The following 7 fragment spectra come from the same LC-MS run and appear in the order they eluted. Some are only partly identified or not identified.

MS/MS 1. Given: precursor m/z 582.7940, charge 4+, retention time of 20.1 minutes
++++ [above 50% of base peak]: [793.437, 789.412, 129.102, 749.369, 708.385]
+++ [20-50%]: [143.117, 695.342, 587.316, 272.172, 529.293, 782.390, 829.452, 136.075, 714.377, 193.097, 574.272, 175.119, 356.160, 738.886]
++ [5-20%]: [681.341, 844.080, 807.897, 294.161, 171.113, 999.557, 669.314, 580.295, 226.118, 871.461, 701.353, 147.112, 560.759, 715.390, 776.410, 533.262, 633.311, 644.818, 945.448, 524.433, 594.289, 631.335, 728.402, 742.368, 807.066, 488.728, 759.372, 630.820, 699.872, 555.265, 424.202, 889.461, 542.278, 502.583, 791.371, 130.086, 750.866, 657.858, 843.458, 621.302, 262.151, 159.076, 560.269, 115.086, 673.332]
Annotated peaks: 175.119 y(1), 272.172 y(2), 580.295 y(11)^2, 633.311 b(13)-H2O^2, 644.818 y(12)^2, 695.342 y(13)^2, 714.377 b(7), 750.866 y(14)-NH3^2, 759.372 y(14)^2, 807.897 y(15)^2
Peptide: KAAVSEQPQTT(+27.99)GGSQATTREPR (confidence 10%); or KAAVSEQPQTTGGS(+27.99)QATTREPR (confidence 10%); or KAAVSEQPQT(+27.99)TGGSQATTREPR (confidence 10%); or KAAVSEQPQTTGGSQAT(+27.99)TREPR (confidence 5%)
Too few site-determining ions to place the modification firmly.

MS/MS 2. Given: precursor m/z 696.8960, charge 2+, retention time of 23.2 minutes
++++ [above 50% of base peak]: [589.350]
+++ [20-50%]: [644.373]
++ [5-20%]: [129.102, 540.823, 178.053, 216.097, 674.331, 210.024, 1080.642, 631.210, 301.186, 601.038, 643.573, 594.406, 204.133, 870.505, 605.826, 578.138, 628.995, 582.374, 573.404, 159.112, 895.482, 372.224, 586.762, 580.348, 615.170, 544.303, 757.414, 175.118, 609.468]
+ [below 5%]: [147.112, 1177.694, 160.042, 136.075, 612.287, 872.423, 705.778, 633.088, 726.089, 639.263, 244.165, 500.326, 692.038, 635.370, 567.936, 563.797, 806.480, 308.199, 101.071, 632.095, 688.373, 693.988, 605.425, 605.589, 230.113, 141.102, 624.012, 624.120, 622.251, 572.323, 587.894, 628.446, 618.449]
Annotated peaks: no assignments
Peptide: unassigned

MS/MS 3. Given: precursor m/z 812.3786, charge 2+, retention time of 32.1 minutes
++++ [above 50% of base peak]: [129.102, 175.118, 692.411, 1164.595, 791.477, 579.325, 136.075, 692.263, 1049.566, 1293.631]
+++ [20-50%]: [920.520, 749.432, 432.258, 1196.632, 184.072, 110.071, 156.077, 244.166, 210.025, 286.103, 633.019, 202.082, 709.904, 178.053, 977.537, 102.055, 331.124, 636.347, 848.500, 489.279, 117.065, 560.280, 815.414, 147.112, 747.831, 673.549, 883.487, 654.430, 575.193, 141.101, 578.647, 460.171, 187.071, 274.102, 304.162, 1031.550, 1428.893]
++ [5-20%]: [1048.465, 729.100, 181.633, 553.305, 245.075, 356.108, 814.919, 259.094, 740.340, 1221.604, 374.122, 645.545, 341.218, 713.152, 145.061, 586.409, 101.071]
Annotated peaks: 102.055 Imm-E, 117.065 a(1), 145.061 b(1), 175.118 y(1), 184.072 b(2)-H2O, 202.082 b(2), 304.162 y(2), 331.124 b(3), 356.108 internal-EED-H2O, 374.122 internal-EED, 432.258 y(3), 460.171 b(4), 575.193 b(5), 579.325 y(4), 692.411 y(5), 791.477 y(6), 920.520 y(7), 1031.550 y(8)-H2O, 1049.566 y(8), 1164.595 y(9), 1293.631 y(10)
Peptide: (+57.02)-SGEEDEEVLFKER (confidence 75%)

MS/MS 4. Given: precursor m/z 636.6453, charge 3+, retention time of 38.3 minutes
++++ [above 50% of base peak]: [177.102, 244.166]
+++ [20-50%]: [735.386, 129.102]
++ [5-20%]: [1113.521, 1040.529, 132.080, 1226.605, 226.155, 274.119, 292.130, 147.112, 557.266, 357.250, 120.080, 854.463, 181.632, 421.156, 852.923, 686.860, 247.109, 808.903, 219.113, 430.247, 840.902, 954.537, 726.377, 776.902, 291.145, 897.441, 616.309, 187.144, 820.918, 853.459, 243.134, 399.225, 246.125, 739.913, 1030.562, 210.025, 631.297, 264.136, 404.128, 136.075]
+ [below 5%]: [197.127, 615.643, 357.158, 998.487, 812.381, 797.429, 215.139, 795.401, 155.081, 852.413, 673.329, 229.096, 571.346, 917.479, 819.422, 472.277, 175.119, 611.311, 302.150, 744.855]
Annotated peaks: 120.080 Imm-F, 129.102 y(1)-H2O, 147.112 y(1), 155.081 internal-PG, 177.102 a(1), 226.155 y(2)-H2O, 244.166 y(2), 264.136 a(2), 274.119 b(2)-H2O, 292.130 b(2), 302.150 internal-PGF, 357.250 y(3), 399.225 y(7)^2, 421.156 b(3)-H2O, 430.247 internal-PGFK, 472.277 y(4), 571.346 y(5), 616.309 internal-PGFKGE, 686.860 y(13)^2, 726.377 y(14)-H2O^2, 735.386 y(14)^2, 776.902 y(15)-CH4SO^2, 808.903 y(15)^2, 852.413 y(16)^2, 854.463 y(8), 1040.529 y(10)
Peptide: (+57.02)-FSM(+15.99)PGFKGEGPEVDIPK (confidence 85%)

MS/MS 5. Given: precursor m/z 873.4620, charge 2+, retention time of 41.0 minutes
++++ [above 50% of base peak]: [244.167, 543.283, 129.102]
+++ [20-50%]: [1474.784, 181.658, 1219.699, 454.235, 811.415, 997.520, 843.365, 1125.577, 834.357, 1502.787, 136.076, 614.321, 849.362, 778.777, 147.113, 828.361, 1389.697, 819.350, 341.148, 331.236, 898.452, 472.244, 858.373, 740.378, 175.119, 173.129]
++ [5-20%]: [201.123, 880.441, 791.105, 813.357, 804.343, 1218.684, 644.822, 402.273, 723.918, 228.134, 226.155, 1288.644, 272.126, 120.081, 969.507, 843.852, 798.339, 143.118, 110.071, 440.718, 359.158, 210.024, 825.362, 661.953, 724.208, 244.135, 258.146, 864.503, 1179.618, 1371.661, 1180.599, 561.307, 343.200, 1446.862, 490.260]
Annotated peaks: no assignments
Peptide: no peptide assigned

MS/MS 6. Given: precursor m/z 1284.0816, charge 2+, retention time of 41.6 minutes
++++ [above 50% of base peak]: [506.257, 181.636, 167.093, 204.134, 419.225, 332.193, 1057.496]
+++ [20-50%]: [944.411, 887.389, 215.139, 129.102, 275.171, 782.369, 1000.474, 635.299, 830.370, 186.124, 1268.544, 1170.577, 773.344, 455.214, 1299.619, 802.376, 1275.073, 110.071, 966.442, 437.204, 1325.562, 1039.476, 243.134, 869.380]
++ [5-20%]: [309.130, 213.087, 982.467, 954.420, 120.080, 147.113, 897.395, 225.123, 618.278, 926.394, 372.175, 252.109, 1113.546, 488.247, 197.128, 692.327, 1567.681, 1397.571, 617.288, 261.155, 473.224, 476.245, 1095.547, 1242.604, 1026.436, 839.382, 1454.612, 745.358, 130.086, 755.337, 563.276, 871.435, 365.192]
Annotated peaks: 110.071 Imm-H, 120.080 Imm-F, 129.102 y(1)-H2O, 130.086 y(1)-NH3, 147.113 y(1), 186.124 y(2)-H2O, 204.134 y(2), 215.139 a(2), 225.123 b(2)-H2O, 243.134 b(2), 252.109 internal-HN, 275.171 y(3), 332.193 y(4), 365.192 internal-HNL, 372.175 b(3), 419.225 y(5), 455.214 b(4)-H2O, 473.224 b(4), 488.247 y(6)-H2O, 506.257 y(6), 617.288 y(7)-H2O, 618.278 b(5)-H2O, 635.299 y(7), 755.337 b(6)-H2O, 773.344 b(6), 782.369 y(8), 869.380 b(7)-H2O, 887.389 b(7), 897.395 y(9), 966.442 y(18)^2, 982.467 b(8)-H2O, 1000.474 b(8), 1095.547 b(9)-H2O, 1242.604 b(10), 1268.544 y(12), 1275.073 prec-H2O^2, 1299.619 b(11), 1325.562 y(13), 1454.612 y(14), 1567.681 y(15)
Peptide: EIETYHNLLEGGQE(+57.02)DFESSGAGK (confidence 30%); or EIETYHNLLEGGQED(+57.02)FESSGAGK (confidence 20%); or EIETYHNLLE(+57.02)GGQEDFESSGAGK (confidence 5%)
Too few site-determining ions to place the modification firmly.

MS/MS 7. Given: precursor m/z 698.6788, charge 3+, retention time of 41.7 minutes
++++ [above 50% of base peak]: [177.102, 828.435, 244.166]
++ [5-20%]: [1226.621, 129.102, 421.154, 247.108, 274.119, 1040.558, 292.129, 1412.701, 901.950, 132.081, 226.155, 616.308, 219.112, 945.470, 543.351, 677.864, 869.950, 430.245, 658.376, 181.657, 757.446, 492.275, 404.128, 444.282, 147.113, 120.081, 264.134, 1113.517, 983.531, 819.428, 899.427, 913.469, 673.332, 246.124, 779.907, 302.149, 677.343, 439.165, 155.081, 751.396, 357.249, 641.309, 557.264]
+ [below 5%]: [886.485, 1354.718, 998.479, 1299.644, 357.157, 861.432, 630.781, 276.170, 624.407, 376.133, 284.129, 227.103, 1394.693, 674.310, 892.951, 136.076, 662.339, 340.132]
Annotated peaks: 120.081 Imm-F, 129.102 y(1)-H2O, 147.113 y(1), 155.081 internal-PG, 177.102 a(1), 226.155 y(2)-H2O, 227.103 internal-PE, 244.166 y(2), 264.134 a(2), 274.119 b(2)-H2O, 276.170 internal-FK, 292.129 b(2), 302.149 internal-PGF, 357.249 y(3), 421.154 b(3)-H2O, 430.245 internal-PGFK, 439.165 b(3), 444.282 y(4), 492.275 y(9)^2, 543.351 y(5), 616.308 internal-PGFKGE, 658.376 y(6), 677.343 prec-CH4SO^3, 677.864 y(13)^2, 751.396 y(14)^2, 757.446 y(7), 779.907 y(15)^2, 819.428 y(16)-H2O^2, 828.435 y(16)^2, 869.950 y(17)-CH4SO^2, 886.485 y(8), 892.951 y(17)-H2O^2, 901.950 y(17)^2, 913.469 y(18)-CH4SO^2, 945.470 y(18)^2, 983.531 y(9), 1040.558 y(10), 1226.621 y(12), 1354.718 y(13)
Peptide: (+57.02)-FSM(+15.99)PGFKGEGPEVDVSLPK (confidence 85%)

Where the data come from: Sample organism: Mus musculus. Recorded for this sample: material: keratinocytes; genotype: Cre-inducible TurboID-MAP3K1 transgenic. The protease used was trypsin. Spectra were acquired by HCD fragmentation; the instrument was Orbitrap Eclipse.